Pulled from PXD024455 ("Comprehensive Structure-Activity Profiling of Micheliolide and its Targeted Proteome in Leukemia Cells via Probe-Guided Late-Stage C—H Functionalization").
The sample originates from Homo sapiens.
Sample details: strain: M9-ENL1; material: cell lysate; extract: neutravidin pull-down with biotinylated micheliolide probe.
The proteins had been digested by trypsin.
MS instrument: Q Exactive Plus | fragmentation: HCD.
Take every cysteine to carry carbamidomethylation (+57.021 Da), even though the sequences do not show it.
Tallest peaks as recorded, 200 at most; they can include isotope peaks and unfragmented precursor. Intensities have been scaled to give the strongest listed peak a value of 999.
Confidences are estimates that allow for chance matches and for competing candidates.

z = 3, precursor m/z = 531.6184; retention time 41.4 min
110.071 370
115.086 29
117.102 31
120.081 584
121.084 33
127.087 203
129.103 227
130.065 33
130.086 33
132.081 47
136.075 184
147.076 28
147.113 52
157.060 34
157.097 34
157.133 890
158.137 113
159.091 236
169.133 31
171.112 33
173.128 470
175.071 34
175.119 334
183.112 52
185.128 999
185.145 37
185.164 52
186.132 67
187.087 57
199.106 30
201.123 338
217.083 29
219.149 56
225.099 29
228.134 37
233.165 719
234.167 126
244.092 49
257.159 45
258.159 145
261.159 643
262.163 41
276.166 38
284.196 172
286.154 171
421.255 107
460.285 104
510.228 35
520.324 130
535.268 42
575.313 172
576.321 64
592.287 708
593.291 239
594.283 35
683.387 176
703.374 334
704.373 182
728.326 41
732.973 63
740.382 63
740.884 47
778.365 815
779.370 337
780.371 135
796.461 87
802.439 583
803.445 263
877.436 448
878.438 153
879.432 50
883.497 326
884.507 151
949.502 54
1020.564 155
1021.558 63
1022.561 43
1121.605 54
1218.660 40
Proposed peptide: ISSSPTHSLYVFVR
Estimated probability: 99%
Calculated monoisotopic mass: 1591.8358 Da
Mass error: -1.5 ppm
Explained intensity: 26%
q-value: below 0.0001
Species: Homo sapiens
Precursor neutral mass: 1591.833 Da
Order not shown by the fragments: F12-V13
Peak annotations: 175.119 is y1, 421.255 is y3, 520.324 is y4, 683.387 is y5, 796.461 is y6, 883.497 is y7, 1020.564 is y8, 1121.605 is y9, 1218.660 is y10, 740.382 is y13++, 201.123 is b2, 257.159 is y2-NH3, 183.112 is b2-H2O, 173.128 is a2, 110.071 is imm(H), 120.081 is imm(F), 136.075 is imm(Y), 121.084 is imm(F) isotope, 740.884 is y13++ isotope, 884.507 is y7 isotope